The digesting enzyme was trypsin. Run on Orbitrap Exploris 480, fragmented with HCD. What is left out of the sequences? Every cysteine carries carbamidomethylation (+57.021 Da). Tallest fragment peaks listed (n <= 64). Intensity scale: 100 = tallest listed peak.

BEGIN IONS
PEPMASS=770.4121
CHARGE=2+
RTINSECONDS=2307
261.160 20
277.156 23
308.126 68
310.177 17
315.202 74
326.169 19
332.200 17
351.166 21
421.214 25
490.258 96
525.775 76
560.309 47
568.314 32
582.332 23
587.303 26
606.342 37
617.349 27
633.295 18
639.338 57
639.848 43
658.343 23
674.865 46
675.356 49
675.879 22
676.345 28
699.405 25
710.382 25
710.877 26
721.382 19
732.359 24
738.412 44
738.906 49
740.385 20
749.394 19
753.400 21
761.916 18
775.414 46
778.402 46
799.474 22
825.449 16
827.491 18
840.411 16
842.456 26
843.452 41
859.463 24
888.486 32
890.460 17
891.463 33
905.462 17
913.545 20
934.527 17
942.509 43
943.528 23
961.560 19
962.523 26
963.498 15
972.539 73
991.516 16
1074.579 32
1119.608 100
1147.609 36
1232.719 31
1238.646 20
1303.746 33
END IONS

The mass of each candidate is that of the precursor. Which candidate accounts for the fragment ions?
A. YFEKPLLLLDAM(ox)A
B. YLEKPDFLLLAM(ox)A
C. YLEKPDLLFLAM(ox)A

YLEKPDLLFLAM(ox)A (C).

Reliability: 0.99
Fragment ions: b9 1119.608, b8 972.539, y3 308.126, b9++ 560.309, parent-CH4SO++ 738.412, b11 1303.746, y8-H2O 891.463, y4 421.214, internal-PDLLFL 699.405, b7 859.463, b2 277.156, internal-FLA 332.200